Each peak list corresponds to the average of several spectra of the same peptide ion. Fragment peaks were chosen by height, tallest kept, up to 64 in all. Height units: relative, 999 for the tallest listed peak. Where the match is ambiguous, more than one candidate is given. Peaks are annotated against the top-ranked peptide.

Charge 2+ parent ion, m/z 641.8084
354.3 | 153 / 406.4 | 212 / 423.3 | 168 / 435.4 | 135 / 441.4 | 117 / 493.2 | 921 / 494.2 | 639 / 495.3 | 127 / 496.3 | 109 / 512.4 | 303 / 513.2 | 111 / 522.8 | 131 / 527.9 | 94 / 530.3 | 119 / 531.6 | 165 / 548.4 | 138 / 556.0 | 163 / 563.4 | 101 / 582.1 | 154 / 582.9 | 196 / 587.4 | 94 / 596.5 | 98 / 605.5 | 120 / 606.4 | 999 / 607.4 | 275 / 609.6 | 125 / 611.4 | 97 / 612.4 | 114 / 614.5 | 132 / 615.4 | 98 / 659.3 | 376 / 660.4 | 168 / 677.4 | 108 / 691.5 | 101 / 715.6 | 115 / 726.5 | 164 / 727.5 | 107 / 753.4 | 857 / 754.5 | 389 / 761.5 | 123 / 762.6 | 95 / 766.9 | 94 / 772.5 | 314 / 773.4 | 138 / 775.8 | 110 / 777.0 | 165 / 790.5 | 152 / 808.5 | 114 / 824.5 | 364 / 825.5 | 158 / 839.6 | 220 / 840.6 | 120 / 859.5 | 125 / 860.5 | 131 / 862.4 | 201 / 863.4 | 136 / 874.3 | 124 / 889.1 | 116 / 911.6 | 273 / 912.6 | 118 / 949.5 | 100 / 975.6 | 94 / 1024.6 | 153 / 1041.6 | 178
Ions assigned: y3 +QCR 406.4 | y4 +S 493.2 | y5 +L 606.4 | y6 +F 753.4 | y7 +A 824.5 | y8 +S 911.6 | y9 +L 1024.6 | b5 530.3 | b6 +F 677.4 | b7 +L 790.5 | b3-H2O 354.3 | b4-H2O 441.4 | b5-H2O 512.4 | b6-H2O 659.3 | b7-H2O 772.5 | b8-H2O 859.5 | y5 M+1 607.4 | b6-H2O M+1 660.4 | y6 M+1 754.5 | b7-H2O M+1 773.4 | y7 M+1 825.5 | y8 M+1 912.6
Sequence: EELSAFLSQCR 0.99
Calculated monoisotopic mass: 1281.6023 Da; Protein: Glyoxylate/hydroxypyruvate reductase A (ghrA, P75913); Taxon: Escherichia coli; Order not shown by the fragments: Q9-R11

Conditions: The sample derives from Escherichia coli. Frag. method: CID. MS2 resolution: low (0.5 m/z tolerance).